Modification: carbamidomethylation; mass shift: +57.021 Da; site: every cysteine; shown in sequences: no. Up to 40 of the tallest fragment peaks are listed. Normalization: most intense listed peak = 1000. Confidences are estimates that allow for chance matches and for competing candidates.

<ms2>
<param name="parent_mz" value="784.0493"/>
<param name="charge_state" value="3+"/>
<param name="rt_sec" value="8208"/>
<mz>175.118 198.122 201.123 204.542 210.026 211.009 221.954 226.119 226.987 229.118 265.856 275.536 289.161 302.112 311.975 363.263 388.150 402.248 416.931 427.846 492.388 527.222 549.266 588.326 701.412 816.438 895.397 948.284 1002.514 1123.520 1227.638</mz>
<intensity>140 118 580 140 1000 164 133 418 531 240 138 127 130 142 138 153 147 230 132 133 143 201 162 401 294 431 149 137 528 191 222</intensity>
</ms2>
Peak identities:
y1 +R	175.118
y2 +N	289.161
y3 +L	402.248
y4 +W	588.326
y5 +L	701.412
y6 +D	816.438
y7 +W	1002.514
y9 +PQ	1227.638
b2 +DL	229.118
b10	1123.520
a2	201.123
PQ-CO internal	198.122
PQ internal	226.119
WD internal	302.112
PQWD internal	527.222
ID: DLSQMKSFDAPQWDLWLNR - secure, 99%
Precursor error: +2.1 ppm
Explained intensity: 55%
Bonds covered: 9 of 18
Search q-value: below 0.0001
Source protein: Chromosome passenger complex (CPC) protein INCENP N terminal (LtaPh_3539500, A0A640KUY9)
Position in protein: 47-65
Organism: Leishmania tarentolae
Order taken from the database: D1-L2, S3-A10, P11-Q12

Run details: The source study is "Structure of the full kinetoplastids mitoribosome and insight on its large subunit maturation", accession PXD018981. Organisms in this study: Leishmania tarentolae and Trypanosoma cruzi cruzi. Digestion: trypsin. Instrument | Q Exactive.